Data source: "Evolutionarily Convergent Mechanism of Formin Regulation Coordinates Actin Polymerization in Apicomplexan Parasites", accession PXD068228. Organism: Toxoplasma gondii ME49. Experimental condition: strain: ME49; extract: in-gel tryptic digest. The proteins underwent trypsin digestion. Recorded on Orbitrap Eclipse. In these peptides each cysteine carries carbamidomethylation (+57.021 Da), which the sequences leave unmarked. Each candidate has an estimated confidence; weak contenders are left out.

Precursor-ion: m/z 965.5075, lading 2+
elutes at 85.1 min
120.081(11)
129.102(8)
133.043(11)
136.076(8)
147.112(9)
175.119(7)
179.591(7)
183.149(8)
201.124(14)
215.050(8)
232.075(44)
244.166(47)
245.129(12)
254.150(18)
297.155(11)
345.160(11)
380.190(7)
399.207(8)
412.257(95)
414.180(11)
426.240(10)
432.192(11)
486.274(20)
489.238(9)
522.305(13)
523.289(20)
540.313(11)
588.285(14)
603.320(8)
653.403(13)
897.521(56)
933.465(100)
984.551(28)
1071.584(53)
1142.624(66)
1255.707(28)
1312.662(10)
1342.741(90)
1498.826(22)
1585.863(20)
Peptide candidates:
* ACLSGVSLASSPFLQPAPK (99%)
Modifications: only the fixed ones; Elemental formula: C86H140N22O26S; Share of listed intensity explained: 77%; Bonds covered: 14 of 18; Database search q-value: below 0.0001; Protein match: Uncharacterized protein (TGME49_234230, S8EWV4); Taxon: Toxoplasma gondii
Labelled peaks:
y4: 412.257
y13: 1342.741
y11: 1142.624
y8: 897.521
y10: 1071.584
y2: 244.166
b2: 232.075
y9: 984.551
y12: 1255.707
y15: 1498.826
y5-NH3: 523.289
internal-PFLQ: 486.274
y16: 1585.863
b6: 588.285
internal-LS: 201.124
y6: 653.403
internal-PF: 245.129
b4-H2O: 414.180
b4: 432.192
imm F: 120.081
b3: 345.160
internal-QPA: 297.155
y5: 540.313
imm C(cam): 133.043
y1: 147.112
y1-H2O: 129.102